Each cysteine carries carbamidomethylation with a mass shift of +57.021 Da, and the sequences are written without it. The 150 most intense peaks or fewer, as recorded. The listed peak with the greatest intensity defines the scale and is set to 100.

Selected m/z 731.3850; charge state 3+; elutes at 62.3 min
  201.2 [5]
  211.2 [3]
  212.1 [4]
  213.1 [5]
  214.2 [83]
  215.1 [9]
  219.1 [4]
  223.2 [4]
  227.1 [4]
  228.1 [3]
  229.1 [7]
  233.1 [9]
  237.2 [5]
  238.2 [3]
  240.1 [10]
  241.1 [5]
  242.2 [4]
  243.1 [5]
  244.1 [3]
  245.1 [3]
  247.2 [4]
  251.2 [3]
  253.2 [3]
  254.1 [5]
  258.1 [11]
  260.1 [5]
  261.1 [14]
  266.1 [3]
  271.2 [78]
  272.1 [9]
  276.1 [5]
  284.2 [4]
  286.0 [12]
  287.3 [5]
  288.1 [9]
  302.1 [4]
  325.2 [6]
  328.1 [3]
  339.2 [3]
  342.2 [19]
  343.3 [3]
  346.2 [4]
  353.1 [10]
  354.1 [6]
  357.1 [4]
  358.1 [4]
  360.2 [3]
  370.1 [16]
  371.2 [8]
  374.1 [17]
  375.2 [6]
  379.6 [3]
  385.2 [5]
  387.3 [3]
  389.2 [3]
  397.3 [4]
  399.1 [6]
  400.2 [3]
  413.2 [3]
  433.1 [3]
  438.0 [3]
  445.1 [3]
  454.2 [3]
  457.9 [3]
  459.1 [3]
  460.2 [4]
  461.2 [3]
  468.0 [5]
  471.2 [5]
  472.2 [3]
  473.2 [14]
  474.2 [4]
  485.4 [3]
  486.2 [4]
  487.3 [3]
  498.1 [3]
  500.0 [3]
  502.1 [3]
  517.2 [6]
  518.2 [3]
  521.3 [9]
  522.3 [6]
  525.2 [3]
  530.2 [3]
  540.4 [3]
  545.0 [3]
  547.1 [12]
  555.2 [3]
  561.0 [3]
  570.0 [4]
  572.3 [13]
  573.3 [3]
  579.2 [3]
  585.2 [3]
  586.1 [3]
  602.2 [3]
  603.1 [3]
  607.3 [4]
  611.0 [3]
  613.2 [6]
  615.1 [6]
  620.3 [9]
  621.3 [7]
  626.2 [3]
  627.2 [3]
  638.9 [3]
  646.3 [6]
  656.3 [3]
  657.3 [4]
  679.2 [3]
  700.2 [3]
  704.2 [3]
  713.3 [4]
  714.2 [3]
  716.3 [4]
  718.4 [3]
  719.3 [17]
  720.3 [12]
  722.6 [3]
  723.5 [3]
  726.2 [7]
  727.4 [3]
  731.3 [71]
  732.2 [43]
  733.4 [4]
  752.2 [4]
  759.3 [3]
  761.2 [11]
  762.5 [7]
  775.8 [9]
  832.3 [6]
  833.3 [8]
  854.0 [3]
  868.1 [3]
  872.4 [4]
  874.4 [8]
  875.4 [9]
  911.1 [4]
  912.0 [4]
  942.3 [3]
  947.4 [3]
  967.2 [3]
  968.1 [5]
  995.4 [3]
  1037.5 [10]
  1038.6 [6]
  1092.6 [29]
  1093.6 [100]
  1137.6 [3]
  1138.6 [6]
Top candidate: LDGLVDLINTTYLDEGALEK (90%)
Modifications: none
Formula: C97H158N22O35
Theoretical neutral mass: 2191.1260 Da
Precursor error: +3.3 ppm
Share of listed intensity explained: 10%
Backbone bonds with an ion: 14 of 19
From protein: Protein translocase subunit SecA (secA, P28366)
Order taken from the database: L1-D2, V5-D6, I8-N9, E19-K20
Assignments:
y2 276.1
y3 389.2
y4 460.2
y5 517.2
y6 646.3
y7 761.2
y8 874.4
y9 1037.5
y11 2+ 620.3
b2 229.1
b3 286.0
b4 399.1
b6 613.2
b7 726.2
a3 or y2-H2O 258.1
b7 isotope 727.4
y9 isotope 1038.6

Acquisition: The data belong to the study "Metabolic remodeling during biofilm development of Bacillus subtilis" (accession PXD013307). Material from Bacillus subtilis subsp. subtilis NCIB 3610 = ATCC 6051 = DSM 10 was analysed. Sample conditions: strain: NCIB 3610; material: pellicle biofilm cells; time: 32 h. The digest was prepared with trypsin. Tandem mass spectra were obtained by HCD. MS2 resolution: low (0.5 m/z tolerance).